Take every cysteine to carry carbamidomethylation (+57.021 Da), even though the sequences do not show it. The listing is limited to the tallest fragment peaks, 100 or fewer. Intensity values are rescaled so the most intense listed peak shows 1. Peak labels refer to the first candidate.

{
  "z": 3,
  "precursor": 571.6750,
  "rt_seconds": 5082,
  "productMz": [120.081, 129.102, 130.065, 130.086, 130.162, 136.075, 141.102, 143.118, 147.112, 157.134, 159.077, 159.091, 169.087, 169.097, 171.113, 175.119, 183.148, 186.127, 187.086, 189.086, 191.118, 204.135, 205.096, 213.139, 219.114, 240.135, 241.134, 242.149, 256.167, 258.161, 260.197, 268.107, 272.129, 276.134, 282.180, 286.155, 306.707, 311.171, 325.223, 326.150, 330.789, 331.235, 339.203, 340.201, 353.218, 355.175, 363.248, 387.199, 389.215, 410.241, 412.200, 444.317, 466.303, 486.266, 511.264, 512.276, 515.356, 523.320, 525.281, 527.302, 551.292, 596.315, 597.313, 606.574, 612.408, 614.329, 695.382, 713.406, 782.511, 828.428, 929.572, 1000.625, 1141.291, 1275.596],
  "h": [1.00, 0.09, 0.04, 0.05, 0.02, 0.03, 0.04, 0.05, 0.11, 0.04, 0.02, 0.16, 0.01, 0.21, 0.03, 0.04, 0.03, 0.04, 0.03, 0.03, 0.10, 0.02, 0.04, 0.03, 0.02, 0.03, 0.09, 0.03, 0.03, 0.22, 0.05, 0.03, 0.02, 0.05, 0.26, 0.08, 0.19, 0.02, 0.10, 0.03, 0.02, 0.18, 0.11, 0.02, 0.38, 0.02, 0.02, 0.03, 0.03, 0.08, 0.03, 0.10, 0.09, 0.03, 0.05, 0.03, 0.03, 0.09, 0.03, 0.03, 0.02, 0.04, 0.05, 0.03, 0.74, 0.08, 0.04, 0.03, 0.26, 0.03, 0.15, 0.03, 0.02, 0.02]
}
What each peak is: 147.112 y1; 260.197 y2; 331.235 y3; 444.317 y4; 515.356 y5; 612.408 y6; 306.707 y6^2+; 363.248 y7^2+; 782.511 y8; 929.572 y9; 1000.625 y10; 286.155 b2; 527.302 b5; 614.329 b6; 713.406 b7; 129.102 y1-18; 130.086 y1-17; 596.315 b6-18; 695.382 b7-18; 258.161 a2; 141.102 internal-PA-28; 143.118 internal-GL-28; 159.077 internal-AS; 169.097 internal-PA; 171.113 internal-GL; 191.118 internal-AF-28; 205.096 internal-FG; 219.114 internal-AF; 242.149 internal-GLA; 256.167 internal-AIA; 276.134 internal-AFG; 282.180 internal-LPA; 339.203 internal-GLPA; 353.218 internal-PAIA; 389.215 internal-AFGL; 466.303 internal-PAIAI; 120.081 Imm-F; 159.091 Imm-W
Best match: WVGLASVAFGLPAIAIK (very high)
Modified residues: none
Theoretical neutral mass: 1712.0025 Da
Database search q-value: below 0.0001
Measured neutral mass: 1712.003 Da
Order taken from the database: W1-V2, G3-A5

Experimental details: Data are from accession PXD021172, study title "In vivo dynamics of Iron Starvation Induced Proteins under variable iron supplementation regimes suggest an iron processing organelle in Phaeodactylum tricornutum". The sample originates from Phaeodactylum tricornutum. Conditions of this sample: material: cells. The sample was digested using trypsin. Tandem mass spectra were obtained on Q Exactive Plus.